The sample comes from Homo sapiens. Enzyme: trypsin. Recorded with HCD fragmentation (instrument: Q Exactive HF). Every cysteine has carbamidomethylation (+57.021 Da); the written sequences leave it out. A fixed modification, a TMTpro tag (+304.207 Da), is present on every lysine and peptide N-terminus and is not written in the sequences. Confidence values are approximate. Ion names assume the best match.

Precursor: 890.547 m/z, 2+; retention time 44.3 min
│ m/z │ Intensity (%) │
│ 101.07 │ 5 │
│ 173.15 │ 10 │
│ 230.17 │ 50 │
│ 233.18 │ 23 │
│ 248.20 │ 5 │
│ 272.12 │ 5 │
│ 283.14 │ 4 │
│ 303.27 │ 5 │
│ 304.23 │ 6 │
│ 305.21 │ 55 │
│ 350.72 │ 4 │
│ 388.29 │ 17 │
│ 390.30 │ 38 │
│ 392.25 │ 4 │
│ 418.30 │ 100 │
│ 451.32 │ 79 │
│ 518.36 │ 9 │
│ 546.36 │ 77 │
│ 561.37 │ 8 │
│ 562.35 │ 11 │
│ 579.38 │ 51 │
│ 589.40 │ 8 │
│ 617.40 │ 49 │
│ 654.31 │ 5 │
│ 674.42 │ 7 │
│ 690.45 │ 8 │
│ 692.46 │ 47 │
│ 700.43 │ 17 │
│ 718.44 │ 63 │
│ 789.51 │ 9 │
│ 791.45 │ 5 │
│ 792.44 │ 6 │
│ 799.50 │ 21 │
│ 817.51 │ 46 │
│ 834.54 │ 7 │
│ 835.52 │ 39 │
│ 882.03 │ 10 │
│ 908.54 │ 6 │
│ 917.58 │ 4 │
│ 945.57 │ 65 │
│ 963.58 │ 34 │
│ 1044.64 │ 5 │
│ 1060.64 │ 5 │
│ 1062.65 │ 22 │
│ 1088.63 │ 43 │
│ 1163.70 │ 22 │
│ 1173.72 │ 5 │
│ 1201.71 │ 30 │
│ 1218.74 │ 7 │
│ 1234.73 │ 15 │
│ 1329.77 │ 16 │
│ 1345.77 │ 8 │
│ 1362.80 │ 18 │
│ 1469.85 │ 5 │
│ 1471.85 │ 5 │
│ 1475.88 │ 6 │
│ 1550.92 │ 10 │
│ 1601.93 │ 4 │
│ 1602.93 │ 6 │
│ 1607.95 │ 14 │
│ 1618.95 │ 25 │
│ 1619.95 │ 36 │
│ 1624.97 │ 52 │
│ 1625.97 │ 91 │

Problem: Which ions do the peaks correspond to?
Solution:
m/z 451.32: y1
m/z 579.38: y2
m/z 692.46: y3
m/z 835.52: y4
m/z 963.58: y5
m/z 1062.65: y6
m/z 1163.70: y7
m/z 1234.73: y8
m/z 1362.80: y9
m/z 418.30: b1
m/z 546.36: b2
m/z 617.40: b3
m/z 718.44: b4
m/z 817.51: b5
m/z 945.57: b6
m/z 1088.63: b7
m/z 1201.71: b8
m/z 1329.77: b9
m/z 561.37: y2-H2O
m/z 562.35: y2-NH3
m/z 1044.64: y6-H2O
m/z 1345.77: y9-NH3
m/z 700.43: b4-H2O
m/z 799.50: b5-H2O
m/z 390.30: a1
m/z 518.36: a2
m/z 589.40: a3
m/z 690.45: a4
m/z 789.51: a5
m/z 1060.64: a7
m/z 1173.72: a8
m/z 882.03: p-NH3^2
m/z 272.12: internal QE(+14.02)
m/z 101.07: immonium Q
m/z 305.21: intact tag

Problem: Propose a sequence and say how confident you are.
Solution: LQATVQE(+14.02)LQK - fairly confident

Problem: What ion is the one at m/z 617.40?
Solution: The peak at m/z 617.40 is b3: the first 3 residues (LQA), charge 1+.

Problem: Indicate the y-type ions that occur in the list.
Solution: y1, y2, y3, y4, y5, y6, y7, y8 and y9.

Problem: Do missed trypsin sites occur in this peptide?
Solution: None were missed.